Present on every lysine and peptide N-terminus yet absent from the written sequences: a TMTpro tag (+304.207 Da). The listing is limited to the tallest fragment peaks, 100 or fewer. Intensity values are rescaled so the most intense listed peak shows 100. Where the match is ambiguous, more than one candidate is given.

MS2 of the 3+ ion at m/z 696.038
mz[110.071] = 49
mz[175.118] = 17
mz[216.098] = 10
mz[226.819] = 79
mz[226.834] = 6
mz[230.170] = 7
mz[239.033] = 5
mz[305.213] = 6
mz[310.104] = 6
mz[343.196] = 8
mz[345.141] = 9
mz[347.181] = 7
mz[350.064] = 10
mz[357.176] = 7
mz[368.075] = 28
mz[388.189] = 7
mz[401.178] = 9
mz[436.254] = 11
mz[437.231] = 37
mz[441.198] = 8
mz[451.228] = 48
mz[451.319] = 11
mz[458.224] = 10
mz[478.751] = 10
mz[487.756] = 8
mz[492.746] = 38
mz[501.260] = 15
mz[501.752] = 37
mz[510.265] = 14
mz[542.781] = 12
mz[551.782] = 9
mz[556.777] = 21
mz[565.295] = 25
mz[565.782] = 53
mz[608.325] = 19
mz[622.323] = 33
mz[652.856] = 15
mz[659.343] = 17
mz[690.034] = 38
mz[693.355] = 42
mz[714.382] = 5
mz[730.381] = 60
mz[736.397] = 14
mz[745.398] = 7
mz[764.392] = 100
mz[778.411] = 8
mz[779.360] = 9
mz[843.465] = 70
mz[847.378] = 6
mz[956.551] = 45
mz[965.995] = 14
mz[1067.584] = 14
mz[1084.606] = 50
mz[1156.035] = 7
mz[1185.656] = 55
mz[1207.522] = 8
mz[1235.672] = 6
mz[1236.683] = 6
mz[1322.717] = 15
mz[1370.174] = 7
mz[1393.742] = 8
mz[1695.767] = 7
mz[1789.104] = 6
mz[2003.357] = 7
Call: MEQAHTQLIAQLNER (0.99)
Theoretical neutral mass: 2085.0962 Da; Intensity explained: 69%; Cleavages seen: 12 of 14; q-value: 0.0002; Residues whose order the peaks leave open: L12-E14
Assignments:
110.071,imm H
175.118,y1
305.213,whole tag
343.196,TQL internal
357.176,LNE internal
401.178,y3-NH3
436.254,b1
451.228,b5^2+
492.746,b6-H2O^2+
501.752,b6^2+
556.777,b7-H2O^2+
565.295,b2
565.782,b7^2+
622.323,b8^2+
652.856,y11-H2O^2+
659.343,y5
690.034,precursor-H2O^3+
693.355,b3
714.382,b10^2+
730.381,y6
736.397,a4
764.392,b4
778.411,b11^2+
843.465,y7
956.551,y8
1067.584,y9-NH3
1084.606,y9
1185.656,y10
1322.717,y11
1393.742,y12

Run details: Cleavage enzyme: trypsin. MS used: Orbitrap Fusion Lumos.